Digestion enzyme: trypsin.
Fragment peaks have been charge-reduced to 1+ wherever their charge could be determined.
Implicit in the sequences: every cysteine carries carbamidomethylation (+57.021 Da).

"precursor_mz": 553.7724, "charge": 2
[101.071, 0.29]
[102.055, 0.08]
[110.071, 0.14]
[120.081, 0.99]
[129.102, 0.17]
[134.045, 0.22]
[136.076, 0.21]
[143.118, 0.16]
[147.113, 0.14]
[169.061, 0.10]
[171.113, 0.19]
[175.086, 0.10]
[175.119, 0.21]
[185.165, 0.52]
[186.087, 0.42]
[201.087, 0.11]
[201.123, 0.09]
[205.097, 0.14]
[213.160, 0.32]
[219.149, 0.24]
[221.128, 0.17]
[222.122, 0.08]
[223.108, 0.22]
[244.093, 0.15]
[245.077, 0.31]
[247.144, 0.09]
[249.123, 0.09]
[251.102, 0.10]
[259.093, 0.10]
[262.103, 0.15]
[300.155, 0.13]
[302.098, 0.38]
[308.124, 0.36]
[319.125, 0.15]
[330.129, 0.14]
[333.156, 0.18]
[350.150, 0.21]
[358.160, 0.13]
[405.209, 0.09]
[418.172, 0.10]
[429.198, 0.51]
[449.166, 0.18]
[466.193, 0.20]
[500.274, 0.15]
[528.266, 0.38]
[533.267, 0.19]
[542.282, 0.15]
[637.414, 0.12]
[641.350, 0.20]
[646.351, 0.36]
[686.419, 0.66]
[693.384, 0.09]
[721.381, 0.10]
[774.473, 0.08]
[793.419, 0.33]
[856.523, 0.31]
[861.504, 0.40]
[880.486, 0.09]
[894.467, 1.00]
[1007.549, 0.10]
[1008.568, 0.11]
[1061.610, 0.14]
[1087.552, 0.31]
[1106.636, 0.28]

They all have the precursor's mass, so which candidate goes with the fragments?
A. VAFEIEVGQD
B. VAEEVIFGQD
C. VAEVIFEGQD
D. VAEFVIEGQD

Option B: VAEEVIFGQD.

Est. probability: 0.99
Labelled peaks: y1 = 134.05, y2 = 262.10, y3 = 319.13, y4 = 466.19, b2 = 171.11, b3 = 300.16, b4 = 429.20, b5 = 528.27, b6 = 641.35, y2-H2O = 244.09, y2-NH3 = 245.08, y3-NH3 = 302.10, y4-NH3 = 449.17, a2 = 143.12, a5 = 500.27, internal-AEE = 330.13, internal-FGQ = 333.16, internal-EEV = 358.16, imm(Q) = 101.07, imm(E) = 102.06, imm(F) = 120.08